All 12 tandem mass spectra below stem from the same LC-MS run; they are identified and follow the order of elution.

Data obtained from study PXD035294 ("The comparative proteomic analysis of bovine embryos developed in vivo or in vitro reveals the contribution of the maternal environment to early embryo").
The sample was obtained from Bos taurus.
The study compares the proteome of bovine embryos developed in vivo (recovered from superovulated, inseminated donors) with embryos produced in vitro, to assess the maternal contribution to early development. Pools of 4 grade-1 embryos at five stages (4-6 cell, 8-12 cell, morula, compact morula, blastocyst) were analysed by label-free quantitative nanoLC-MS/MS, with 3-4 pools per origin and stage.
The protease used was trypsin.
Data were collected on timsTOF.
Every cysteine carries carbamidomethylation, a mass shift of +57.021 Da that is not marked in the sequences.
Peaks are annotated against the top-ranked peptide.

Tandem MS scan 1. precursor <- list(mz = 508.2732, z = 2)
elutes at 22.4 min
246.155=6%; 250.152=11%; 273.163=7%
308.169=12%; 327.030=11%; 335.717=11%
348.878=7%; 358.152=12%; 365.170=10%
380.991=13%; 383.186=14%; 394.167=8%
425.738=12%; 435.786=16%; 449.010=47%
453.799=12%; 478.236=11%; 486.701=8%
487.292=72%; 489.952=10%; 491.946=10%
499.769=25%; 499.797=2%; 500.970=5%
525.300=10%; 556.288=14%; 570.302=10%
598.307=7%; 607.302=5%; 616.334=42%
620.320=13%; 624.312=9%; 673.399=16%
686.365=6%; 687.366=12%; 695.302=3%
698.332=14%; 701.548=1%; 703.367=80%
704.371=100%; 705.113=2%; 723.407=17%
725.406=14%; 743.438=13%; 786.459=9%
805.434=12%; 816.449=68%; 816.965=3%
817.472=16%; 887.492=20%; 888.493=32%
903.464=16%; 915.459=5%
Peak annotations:
y2 246.155
y4 487.292
y5 616.334
y6 703.367
y7 816.449
y8 887.492
b4-NH3 383.186
parent-NH3 2+ 499.769
Top candidate: QALSELQAR
Probability: 0.99
Close rivals: -
Monoisotopic mass: 1014.5458 Da
Order not shown by the fragments: L6-Q7, A8-R9

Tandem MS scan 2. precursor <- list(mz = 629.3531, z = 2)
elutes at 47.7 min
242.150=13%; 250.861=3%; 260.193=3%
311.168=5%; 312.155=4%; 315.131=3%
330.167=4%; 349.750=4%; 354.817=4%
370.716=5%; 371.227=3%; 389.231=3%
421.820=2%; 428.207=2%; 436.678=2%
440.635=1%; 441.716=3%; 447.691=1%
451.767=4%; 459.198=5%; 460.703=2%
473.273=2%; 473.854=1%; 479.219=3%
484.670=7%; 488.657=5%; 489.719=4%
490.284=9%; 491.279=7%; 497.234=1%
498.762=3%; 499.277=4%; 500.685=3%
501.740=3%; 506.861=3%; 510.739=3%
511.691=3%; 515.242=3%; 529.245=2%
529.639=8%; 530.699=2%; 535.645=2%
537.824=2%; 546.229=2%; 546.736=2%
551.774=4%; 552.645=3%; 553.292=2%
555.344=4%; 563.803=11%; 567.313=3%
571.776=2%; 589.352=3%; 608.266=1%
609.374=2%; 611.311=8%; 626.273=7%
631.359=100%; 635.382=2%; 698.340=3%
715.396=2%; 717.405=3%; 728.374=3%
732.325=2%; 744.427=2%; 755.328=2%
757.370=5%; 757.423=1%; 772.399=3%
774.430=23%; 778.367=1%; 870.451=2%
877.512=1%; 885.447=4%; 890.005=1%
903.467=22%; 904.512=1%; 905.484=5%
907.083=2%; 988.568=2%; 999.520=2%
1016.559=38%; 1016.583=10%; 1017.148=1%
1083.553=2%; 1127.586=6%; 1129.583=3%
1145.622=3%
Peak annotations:
y2 260.193
y3 389.231
y4 490.284
y5 589.352
y6 717.405
y7 774.430
y8 903.467
y9 1016.559
b2 242.150
y3-H2O 371.227
y7-NH3 757.423
y8-H2O 885.447
y9-NH3 999.520
y10-NH3 1127.586
y10-H2O 2+ 563.803
int(EGQ) 315.131
Top candidate: LQLEGQVTELK
Probability: 0.99
Close rivals: -
Monoisotopic mass: 1256.6976 Da
Order not shown by the fragments: L1-Q2, L10-K11

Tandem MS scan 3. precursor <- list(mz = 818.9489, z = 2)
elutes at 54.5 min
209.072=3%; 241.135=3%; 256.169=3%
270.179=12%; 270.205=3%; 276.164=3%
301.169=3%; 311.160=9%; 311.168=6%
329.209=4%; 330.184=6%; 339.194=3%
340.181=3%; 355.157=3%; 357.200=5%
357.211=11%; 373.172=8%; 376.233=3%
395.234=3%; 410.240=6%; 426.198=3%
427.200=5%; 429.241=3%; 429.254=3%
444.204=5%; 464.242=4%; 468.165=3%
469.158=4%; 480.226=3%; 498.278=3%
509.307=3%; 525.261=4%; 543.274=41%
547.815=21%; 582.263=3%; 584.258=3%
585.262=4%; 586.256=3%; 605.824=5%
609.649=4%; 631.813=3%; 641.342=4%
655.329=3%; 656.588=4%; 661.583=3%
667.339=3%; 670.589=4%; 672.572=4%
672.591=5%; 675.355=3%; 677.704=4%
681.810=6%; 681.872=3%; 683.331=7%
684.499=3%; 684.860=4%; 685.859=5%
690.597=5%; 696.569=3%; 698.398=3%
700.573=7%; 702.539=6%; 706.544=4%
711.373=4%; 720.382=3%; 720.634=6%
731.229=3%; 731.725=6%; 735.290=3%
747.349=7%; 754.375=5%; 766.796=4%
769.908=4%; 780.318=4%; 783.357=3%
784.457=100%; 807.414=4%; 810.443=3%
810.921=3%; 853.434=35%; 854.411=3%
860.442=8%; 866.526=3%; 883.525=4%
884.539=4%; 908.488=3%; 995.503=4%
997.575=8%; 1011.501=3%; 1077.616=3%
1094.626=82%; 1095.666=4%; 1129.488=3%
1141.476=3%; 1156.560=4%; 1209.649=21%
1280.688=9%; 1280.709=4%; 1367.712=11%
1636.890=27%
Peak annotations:
y2 276.164
y7 784.457
y8 883.525
y9 997.575
y10 1094.626
y10 2+ 547.815
y11 1209.649
y12 1280.688
y13 1367.712
b3 270.179
b4 357.211
b6 543.274
b8 754.375
b9 853.434
y13-H2O 2+ 675.355
b5-H2O 410.240
b6-H2O 525.261
parent-NH3 2+ 810.443
parent 1636.890
int(PNV) 311.168
int(VSAD) 373.172
int(DPNV) 426.198
int(PNVVV) 509.307
Top candidate: VAVSADPNVPNVVVTR
Probability: 0.99
Close rivals: -
Monoisotopic mass: 1635.8944 Da
Order not shown by the fragments: V1-V3, P10-V14, T15-R16

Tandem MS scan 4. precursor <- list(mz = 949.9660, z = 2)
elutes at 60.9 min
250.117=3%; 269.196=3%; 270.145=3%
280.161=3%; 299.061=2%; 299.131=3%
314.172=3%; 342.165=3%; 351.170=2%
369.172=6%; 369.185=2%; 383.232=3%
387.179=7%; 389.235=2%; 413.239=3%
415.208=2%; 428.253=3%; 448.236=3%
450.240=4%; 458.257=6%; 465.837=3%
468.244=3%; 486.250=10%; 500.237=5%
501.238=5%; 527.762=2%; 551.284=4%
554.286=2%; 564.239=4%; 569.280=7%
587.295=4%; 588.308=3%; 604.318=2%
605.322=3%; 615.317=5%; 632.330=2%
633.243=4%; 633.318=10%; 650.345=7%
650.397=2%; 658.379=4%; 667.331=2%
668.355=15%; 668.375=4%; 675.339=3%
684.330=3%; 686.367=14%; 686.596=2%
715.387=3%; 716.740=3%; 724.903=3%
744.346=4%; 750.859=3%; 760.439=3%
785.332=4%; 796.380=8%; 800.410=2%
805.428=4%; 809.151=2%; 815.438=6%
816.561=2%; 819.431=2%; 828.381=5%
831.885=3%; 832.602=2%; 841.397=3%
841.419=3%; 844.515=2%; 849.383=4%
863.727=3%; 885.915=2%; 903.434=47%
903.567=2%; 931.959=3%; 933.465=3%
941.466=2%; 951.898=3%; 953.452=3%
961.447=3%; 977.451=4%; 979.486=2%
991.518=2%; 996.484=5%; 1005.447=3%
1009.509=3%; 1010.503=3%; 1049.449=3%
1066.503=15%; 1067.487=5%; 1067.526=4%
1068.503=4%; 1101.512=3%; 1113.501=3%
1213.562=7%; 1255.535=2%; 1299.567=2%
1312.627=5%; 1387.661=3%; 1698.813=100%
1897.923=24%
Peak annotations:
y4 448.236
y6 604.318
y9 903.434
y10 1066.503
y11 1213.562
y12 1312.627
y14 2+ 750.859
y16 1698.813
b5 486.250
b6 587.295
b7 686.367
b9 996.484
y16-NH3 2+ 841.397
b3-H2O 280.161
b5-H2O 468.244
b6-H2O 569.280
b7-H2O 668.355
a5 458.257
parent-NH3 2+ 941.466
int(PTSTVF) 633.318
Top candidate: SIPTSTVFYPSDGVATEK
Probability: 0.90
Close rivals: -
Monoisotopic mass: 1897.9309 Da
Order not shown by the fragments: S1-I2, P3-T4, P10-D12, G13-V14, A15-K18

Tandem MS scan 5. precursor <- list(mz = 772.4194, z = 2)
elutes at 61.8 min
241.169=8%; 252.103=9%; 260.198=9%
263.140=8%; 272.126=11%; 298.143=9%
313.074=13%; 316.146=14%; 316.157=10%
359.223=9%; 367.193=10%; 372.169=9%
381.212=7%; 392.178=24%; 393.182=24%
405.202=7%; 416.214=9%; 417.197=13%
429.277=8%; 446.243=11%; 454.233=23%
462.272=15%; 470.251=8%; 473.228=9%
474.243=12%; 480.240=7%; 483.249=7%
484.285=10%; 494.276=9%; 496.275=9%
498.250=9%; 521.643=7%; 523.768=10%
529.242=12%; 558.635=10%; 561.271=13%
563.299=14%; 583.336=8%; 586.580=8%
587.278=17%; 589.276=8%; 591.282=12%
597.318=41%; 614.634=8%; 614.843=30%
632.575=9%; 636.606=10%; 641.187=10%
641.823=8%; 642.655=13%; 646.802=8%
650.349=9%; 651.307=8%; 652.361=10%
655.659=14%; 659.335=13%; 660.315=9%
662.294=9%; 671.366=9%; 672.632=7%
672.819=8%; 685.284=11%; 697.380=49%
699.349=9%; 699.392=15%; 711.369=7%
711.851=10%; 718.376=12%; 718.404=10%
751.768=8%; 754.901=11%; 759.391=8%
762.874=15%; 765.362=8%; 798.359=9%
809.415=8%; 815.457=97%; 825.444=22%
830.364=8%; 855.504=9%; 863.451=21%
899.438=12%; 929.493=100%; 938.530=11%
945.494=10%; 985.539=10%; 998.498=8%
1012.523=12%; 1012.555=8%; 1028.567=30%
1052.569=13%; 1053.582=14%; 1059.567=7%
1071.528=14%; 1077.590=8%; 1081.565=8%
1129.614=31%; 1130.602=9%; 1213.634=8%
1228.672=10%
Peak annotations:
y3 405.202
y6 718.404
y7 815.457
y8 929.493
y9 1028.567
y10 1129.614
y11 1228.672
y11 2+ 614.843
b3 316.146
b3-H2O 298.143
b5-H2O 498.250
b6-H2O 597.318
b7-H2O 711.369
Top candidate: TDVVTVNPSIITER
Probability: 0.99
Close rivals: -
Monoisotopic mass: 1542.8253 Da
Order not shown by the fragments: T1-V3, S9-I11, T12-R14
Probably mixed in: DLYVNIQPVQEPK/2 at m/z 771.90, with b3 392.178, y6 697.380, y7 825.444, y9 1052.569

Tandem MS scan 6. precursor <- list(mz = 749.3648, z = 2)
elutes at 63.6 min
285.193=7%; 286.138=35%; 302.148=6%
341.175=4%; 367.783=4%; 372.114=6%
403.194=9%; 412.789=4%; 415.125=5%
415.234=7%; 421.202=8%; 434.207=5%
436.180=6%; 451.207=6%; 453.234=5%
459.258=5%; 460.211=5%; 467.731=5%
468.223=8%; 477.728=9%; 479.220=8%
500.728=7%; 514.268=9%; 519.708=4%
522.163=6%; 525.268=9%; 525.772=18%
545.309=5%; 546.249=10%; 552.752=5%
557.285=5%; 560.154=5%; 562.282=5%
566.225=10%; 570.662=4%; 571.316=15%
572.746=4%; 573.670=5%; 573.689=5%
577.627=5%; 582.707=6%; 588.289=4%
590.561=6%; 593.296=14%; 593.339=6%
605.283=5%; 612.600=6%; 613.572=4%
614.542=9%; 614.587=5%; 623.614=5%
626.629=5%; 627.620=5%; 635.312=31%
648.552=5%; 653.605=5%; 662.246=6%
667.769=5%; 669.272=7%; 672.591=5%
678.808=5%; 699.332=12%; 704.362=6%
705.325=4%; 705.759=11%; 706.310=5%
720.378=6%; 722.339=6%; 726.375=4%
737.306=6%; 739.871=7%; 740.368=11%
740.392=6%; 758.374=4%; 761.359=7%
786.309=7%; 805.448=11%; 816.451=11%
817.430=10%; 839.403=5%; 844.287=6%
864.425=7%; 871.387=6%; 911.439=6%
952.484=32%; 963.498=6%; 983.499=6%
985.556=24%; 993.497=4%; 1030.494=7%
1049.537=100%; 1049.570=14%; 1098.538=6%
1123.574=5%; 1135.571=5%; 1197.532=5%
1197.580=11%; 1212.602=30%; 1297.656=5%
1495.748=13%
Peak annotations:
y4 479.220
y6 635.312
y9 952.484
y10 1049.537
y10 2+ 525.268
y11 1212.602
b3 286.138
b5 546.249
y6-CH4SO 571.316
parent-H2O 2+ 740.368
int(PFG) 302.148
Top candidate: GEVYPFGIVGM[Oxidation]ANK
Probability: 0.90
Close rivals: -
Monoisotopic mass: 1496.7334 Da
Order not shown by the fragments: G1-V3, F6-I8, V9-G10, M11-K14

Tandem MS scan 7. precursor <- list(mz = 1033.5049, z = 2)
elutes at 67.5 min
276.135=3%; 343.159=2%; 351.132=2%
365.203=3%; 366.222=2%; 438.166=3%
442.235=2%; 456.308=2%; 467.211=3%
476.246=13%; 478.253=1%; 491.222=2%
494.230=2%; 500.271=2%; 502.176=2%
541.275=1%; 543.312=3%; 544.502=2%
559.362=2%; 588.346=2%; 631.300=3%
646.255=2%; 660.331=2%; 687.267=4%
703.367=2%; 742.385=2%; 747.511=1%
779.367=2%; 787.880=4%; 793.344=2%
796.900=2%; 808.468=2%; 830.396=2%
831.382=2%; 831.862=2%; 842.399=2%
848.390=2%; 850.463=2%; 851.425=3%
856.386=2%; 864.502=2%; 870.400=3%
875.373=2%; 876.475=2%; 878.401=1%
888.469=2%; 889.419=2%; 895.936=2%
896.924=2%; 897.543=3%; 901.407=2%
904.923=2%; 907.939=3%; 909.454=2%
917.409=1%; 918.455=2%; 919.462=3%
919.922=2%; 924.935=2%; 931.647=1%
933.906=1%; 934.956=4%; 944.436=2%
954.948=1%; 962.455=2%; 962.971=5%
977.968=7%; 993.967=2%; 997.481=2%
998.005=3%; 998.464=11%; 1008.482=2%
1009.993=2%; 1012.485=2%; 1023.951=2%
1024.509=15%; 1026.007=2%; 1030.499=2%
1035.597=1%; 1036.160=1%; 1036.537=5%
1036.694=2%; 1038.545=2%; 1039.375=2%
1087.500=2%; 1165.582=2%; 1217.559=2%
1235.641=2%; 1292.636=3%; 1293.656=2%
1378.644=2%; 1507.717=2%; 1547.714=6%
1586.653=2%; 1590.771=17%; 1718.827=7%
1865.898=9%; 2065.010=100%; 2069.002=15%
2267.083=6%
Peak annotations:
y5 559.362
y8 850.463
y10 1036.537
y12 1235.641
y13 1292.636
y16 1590.771
y17 1718.827
y18 1865.898
b4 476.246
b8 831.382
b10 1030.499
b11 1087.500
y17-NH3 2+ 851.425
y18-NH3 2+ 924.935
b10-H2O 1012.485
parent-H2O 2+ 1024.509
Top candidate: ISFQPNSGAQGEYAGLASIR
Probability: 0.90
Close rivals: -
Monoisotopic mass: 2065.0229 Da
Order not shown by the fragments: I1-S2, P5-S7, A9-Q10, Y13-G15, L16-R20

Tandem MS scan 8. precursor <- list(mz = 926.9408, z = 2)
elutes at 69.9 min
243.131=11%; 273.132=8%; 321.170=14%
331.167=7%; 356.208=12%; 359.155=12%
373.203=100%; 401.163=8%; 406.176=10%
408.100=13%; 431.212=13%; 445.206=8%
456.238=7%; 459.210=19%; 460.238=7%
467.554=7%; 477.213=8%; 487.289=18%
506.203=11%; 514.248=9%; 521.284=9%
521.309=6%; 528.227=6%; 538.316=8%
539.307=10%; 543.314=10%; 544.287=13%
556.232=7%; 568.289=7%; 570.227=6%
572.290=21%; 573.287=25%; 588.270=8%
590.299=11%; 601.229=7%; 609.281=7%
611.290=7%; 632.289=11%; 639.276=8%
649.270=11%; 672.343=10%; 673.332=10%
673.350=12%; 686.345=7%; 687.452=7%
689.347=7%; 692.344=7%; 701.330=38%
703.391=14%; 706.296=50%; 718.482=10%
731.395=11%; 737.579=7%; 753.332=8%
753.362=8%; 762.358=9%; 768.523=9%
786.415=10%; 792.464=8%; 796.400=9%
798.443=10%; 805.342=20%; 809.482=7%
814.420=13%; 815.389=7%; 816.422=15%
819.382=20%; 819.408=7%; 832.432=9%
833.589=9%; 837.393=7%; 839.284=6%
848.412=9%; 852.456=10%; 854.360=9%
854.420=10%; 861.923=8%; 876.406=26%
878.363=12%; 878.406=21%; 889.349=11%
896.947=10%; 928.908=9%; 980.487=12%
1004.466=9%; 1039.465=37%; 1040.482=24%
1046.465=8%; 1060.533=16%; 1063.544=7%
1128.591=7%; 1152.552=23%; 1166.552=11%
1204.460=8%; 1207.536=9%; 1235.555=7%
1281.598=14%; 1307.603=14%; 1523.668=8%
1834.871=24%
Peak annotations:
y3 373.203
y5 543.314
y6 672.343
y7 819.382
y8 876.406
y9 1039.465
y10 1152.552
y11 1281.598
y13 2+ 762.358
b4 459.210
b5 572.290
b6 701.330
b7 814.420
y11-H2O 2+ 632.289
y12-NH3 2+ 689.347
y13-H2O 2+ 753.362
b7-H2O 796.400
a4 431.212
a6 673.332
a7 786.415
Top candidate: TDIELEIYGM[Oxidation]EGIPEK
Probability: 0.99
Close rivals: -
Monoisotopic mass: 1851.8812 Da
Order not shown by the fragments: T1-I3, G12-I13, P14-K16

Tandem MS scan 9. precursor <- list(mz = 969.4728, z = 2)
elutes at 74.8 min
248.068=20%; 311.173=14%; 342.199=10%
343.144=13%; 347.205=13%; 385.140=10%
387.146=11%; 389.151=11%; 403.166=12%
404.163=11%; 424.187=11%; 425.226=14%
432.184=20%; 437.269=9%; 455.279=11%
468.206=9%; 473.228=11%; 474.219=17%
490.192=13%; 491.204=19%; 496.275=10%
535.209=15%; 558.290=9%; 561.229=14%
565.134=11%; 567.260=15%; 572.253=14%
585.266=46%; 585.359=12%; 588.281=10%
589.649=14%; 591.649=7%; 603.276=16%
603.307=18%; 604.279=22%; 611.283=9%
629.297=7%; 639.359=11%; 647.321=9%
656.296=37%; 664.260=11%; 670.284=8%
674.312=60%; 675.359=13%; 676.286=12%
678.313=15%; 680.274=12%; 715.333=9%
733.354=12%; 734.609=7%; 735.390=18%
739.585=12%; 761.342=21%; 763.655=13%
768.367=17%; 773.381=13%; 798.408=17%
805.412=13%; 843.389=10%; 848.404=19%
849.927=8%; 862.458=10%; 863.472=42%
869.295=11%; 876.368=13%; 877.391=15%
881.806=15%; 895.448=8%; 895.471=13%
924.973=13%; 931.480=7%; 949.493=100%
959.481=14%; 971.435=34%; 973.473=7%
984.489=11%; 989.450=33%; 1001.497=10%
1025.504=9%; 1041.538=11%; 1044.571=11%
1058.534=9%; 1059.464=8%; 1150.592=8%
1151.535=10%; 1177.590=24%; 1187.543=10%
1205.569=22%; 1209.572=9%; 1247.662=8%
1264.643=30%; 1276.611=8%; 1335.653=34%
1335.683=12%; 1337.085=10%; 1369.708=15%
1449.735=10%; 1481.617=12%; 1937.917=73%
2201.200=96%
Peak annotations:
y7 862.458
y8 949.493
y10 1177.590
y11 1264.643
y12 1335.683
y15 2+ 848.404
b3 403.166
b4 490.192
b5 603.276
b6 674.312
b7 761.342
b8 876.368
b9 989.450
y8-H2O 931.480
y9-H2O 1044.571
b5-H2O 585.266
b6-H2O 656.296
b9-H2O 971.435
int(CSLA) 432.184
Top candidate: ELCSLASDLSQPDLVYK
Probability: 0.99
Close rivals: -
Monoisotopic mass: 1936.9452 Da
Order not shown by the fragments: E1-L2, Q11-K17

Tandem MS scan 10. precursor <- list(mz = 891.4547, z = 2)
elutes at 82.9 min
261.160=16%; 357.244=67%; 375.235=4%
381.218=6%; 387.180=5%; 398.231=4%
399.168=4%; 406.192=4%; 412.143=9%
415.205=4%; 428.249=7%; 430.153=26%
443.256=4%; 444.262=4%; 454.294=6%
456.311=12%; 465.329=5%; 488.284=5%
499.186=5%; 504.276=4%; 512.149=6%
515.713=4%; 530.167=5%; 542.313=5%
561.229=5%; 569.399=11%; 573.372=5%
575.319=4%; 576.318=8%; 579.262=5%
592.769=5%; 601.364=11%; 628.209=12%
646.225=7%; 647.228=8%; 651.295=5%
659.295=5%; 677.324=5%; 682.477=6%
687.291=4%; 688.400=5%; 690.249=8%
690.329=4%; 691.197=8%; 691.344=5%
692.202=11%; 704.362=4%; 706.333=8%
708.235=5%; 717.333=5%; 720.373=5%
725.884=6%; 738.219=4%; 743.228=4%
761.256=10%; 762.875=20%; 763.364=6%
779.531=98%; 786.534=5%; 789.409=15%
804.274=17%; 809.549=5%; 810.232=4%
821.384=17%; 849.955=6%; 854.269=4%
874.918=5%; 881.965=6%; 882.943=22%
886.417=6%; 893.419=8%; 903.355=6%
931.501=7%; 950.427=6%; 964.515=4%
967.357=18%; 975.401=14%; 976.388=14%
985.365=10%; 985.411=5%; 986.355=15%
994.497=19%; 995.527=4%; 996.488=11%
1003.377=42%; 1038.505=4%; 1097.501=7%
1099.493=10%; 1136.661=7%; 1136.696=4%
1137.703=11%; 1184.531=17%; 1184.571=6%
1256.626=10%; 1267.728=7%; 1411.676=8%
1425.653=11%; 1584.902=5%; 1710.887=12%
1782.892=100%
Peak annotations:
y3 357.244
y4 456.311
y5 569.399
y6 682.477
y7 779.531
y10 1136.696
y15 1710.887
b4 430.153
b6 646.225
b7 761.256
b9 1003.377
b13 1425.653
y13-NH3 2+ 725.884
b4-H2O 412.143
b5-H2O 499.186
b6-H2O 628.209
b7-H2O 743.228
b9-H2O 985.365
b9-NH3 986.355
parent-NH3 2+ 882.943
Top candidate: AQDDSEDEIPLLVPLK
Probability: 0.99
Close rivals: -
Monoisotopic mass: 1780.9095 Da
Order not shown by the fragments: Q2-D4, S5-E6, E8-I9, P14-K16

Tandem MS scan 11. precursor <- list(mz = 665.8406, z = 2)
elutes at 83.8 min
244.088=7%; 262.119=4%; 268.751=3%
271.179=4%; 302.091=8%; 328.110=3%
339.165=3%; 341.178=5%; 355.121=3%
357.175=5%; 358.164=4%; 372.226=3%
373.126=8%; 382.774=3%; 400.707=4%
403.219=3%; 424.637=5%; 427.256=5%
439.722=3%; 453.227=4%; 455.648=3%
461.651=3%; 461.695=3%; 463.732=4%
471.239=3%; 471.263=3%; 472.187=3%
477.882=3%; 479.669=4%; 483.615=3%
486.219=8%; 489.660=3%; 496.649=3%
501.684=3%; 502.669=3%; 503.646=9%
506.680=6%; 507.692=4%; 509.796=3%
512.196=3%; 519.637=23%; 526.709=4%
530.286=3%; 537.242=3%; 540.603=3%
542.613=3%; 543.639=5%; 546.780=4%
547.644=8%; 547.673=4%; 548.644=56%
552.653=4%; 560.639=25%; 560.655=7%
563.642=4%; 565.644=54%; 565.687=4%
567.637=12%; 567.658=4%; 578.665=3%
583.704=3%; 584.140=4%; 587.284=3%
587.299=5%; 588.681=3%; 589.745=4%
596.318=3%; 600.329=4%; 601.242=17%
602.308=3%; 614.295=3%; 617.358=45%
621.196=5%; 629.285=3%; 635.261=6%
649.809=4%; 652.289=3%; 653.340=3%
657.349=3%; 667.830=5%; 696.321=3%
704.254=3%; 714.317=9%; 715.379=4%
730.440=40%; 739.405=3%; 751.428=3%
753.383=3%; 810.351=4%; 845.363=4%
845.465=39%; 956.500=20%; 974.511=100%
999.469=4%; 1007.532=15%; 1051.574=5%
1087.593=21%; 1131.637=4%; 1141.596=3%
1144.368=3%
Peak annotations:
y5 617.358
y6 730.440
y7 845.465
y8 974.511
y9 1087.593
b3 244.088
b4 357.175
b5 486.219
b6 601.242
b7 714.317
y2-NH3 271.179
y5-NH3 600.329
y8-H2O 956.500
y10-NH3 1141.596
b4-H2O 339.165
b7-H2O 696.321
int(IEDI) 471.239
Top candidate: DGAIEDIITDLR
Probability: 0.90
Close rivals: -
Monoisotopic mass: 1329.6776 Da
Order not shown by the fragments: D1-A3, I8-R12

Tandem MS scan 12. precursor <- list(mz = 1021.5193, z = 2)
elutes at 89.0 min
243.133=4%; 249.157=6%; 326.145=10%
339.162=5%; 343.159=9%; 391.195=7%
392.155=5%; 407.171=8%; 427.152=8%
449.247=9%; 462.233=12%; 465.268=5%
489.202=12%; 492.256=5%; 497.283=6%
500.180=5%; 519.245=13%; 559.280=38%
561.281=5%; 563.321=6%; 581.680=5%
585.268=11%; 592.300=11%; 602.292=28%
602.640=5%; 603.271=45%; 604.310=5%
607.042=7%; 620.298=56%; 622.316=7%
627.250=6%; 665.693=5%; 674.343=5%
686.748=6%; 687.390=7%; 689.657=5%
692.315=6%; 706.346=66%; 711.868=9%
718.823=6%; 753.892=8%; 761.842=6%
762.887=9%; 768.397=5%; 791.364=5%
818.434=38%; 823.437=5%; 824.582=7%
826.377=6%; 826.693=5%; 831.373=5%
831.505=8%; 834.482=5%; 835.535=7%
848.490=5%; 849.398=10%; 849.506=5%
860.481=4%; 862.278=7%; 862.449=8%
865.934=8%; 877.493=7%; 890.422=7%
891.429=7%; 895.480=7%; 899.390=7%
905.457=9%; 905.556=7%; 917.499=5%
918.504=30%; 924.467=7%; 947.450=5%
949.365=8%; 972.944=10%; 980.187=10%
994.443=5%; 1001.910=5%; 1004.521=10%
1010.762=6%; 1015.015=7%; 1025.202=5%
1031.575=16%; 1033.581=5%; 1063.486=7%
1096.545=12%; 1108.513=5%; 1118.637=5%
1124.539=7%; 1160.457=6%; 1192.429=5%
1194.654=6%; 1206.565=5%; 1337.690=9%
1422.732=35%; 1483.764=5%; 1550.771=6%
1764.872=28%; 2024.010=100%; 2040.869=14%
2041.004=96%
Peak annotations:
y5 559.280
y6 706.346
y8 918.504
y9 1031.575
y10 1194.654
y12 1422.732
y12 2+ 711.868
b3 391.195
b4 462.233
b5 519.245
b6 620.298
b10 1124.539
b13 1483.764
y13-NH3 2+ 753.892
b6-H2O 602.292
b6-NH3 603.271
b8-NH3 831.373
b9-NH3 994.443
b11-NH3 1206.565
a2 249.157
a10 1096.545
int(PMYLV) 604.310
Top candidate: YINAGTPMYLVIFPEGTR
Probability: 0.90
Close rivals: -
Monoisotopic mass: 2041.0343 Da
Order not shown by the fragments: Y1-N3, P7-M8, V11-I12, P14-R18